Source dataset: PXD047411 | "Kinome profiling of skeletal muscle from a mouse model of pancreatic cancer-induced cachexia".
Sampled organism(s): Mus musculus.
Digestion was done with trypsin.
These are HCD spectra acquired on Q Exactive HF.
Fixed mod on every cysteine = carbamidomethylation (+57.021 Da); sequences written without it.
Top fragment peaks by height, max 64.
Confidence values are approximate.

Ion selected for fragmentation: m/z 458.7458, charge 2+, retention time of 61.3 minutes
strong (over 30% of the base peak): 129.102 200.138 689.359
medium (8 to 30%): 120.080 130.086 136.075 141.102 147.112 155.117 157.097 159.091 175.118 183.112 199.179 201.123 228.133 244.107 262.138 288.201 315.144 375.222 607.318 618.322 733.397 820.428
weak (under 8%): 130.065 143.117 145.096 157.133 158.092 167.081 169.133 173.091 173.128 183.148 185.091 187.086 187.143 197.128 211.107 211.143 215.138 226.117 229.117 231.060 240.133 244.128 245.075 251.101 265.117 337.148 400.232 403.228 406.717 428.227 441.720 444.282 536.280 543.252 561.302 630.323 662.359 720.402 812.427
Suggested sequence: NIAGWLDK
Estimated probability: 99%
Calculated mass: 915.4814 Da; Backbone bonds with an ion: 6 of 7; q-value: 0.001; Termini: one end was not made by the enzyme; Residues whose order the peaks leave open: N1-I2
Fragment ions: y1-H2O at 129.102, y1-NH3 at 130.086, y1 at 147.112, imm(W) at 159.091, a2 at 200.138, internal LD-CO at 201.123, b2-NH3 at 211.107, b2 at 228.133, internal LD at 229.117, internal GW at 244.107, y2-H2O at 244.128, y2 at 262.138, internal AGW at 315.144, y3 at 375.222, internal IAGW at 428.227, y4 at 561.302, y5 at 618.322, y6 at 689.359